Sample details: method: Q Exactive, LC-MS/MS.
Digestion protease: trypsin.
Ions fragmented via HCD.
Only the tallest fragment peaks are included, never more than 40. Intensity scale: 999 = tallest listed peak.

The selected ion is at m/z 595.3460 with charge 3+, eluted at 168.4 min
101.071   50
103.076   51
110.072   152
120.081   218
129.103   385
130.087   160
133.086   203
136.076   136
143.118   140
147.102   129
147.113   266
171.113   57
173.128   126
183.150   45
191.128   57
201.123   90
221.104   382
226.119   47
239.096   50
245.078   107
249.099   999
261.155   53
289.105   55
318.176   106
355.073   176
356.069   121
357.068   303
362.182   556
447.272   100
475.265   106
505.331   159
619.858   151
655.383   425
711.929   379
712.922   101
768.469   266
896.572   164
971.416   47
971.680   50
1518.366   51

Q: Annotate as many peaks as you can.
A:
147.11  y1
261.16  y2
318.18  y3
896.57  y8
505.33  y9 2+
619.86  y11 2+
655.38  y12 2+
711.93  y13 2+
768.47  y14 2+
249.10  b2
362.18  b3
475.27  b4
129.10  y1-H2O
130.09  y1-NH3
221.10  a2
447.27  a4
101.07  imm. Q
110.07  imm. H

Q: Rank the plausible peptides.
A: (pyro)-QHLLANDIPRILVGNK (0.99)